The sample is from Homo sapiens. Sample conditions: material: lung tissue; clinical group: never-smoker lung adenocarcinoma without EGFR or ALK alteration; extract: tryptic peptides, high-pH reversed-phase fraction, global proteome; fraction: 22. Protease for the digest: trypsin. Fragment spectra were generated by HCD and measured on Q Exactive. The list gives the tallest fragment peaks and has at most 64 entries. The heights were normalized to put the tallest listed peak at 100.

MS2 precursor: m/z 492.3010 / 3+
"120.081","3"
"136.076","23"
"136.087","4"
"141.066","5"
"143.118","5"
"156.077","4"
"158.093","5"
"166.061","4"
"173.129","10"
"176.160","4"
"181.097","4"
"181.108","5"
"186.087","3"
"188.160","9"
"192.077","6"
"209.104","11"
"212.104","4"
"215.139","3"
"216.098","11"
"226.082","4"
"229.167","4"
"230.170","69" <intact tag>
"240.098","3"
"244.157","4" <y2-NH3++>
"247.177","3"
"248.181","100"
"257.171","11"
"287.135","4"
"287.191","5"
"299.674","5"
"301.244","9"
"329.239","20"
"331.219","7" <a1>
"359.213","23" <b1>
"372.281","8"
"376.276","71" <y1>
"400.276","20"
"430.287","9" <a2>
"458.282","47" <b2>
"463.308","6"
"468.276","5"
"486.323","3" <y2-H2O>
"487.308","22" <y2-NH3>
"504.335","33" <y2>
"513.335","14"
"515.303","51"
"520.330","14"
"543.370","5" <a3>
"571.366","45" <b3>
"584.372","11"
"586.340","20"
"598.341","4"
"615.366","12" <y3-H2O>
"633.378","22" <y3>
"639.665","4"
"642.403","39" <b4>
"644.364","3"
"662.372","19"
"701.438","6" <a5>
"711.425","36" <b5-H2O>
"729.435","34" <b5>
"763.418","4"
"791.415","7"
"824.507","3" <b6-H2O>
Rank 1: [+229.1629]-EVLASLEQK[+229.1629] (almost certain)
Modifications: a TMT 6/10/11-plex tag on the N-terminus and a TMT 6/10/11-plex tag on K9
Chemical formula: C60[13C]8H117N13[15N]2O20
Monoisotopic mass: 1473.8808 Da
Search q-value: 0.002
Species: Homo sapiens